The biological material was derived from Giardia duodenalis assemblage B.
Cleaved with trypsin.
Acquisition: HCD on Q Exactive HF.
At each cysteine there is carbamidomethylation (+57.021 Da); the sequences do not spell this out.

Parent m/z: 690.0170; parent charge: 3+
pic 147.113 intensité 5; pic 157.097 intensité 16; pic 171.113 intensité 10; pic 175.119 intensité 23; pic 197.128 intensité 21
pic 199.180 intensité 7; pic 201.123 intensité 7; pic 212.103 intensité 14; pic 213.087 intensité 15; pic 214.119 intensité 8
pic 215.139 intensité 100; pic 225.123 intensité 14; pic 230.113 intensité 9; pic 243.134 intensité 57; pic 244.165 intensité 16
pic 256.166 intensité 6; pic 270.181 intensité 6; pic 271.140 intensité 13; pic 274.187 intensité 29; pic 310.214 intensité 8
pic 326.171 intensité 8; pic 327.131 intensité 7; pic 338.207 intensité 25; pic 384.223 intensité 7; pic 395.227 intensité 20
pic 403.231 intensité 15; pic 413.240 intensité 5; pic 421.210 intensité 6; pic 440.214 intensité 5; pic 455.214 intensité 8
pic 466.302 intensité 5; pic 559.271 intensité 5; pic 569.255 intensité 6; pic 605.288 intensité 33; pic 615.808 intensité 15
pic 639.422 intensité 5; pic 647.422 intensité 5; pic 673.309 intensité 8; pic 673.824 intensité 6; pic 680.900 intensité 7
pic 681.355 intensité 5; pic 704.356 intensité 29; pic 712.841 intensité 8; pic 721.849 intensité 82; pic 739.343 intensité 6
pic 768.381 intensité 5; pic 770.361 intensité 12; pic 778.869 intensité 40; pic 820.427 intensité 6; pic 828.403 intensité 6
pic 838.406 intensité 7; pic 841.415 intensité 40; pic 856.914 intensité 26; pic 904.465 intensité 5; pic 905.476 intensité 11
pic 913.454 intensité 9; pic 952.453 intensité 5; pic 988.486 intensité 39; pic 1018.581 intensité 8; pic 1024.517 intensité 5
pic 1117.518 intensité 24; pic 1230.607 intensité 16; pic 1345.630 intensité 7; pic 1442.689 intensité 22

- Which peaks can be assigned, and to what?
  int GV 157.097, int IG 171.113, y1 175.119, int NP 212.103, int PD 213.087, int VN 214.119, a2 215.139, b2-H2O 225.123, b2 243.134, int IGV 270.181, int GVN 271.140, y2 274.187, int PDL 326.171, int NPD 327.131, b3-H2O 338.207, int IGVN 384.223, b4-H2O 395.227, y3 403.231, b4 413.240, y7²⁺ 421.210, int NPDL 440.214, int PDLE 455.214, y9²⁺ 559.271, y5 605.288, y10²⁺ 615.808, y6 704.356, y12-H2O²⁺ 712.841, y12²⁺ 721.849, int PDLEFH 739.343, y13-NH3²⁺ 770.361, y13²⁺ 778.869, y14²⁺ 828.403, y7 841.415, y15²⁺ 856.914, y16²⁺ 913.454, y8 988.486, y9 1117.518, y10 1230.607, y11 1345.630, y12 1442.689

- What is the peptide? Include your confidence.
  - ELIGVNPDLEFHVSDEVR, probability 99%

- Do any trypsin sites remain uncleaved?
  Missed cleavages: none.

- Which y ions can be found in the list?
  y1, y2, y3, y5, y6, y7, y8, y9, y10, y11, y12, y13, y14, y15 and y16.

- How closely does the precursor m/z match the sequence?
  The calculated m/z equals 690.0164; accordingly, the error equals +0.9 ppm.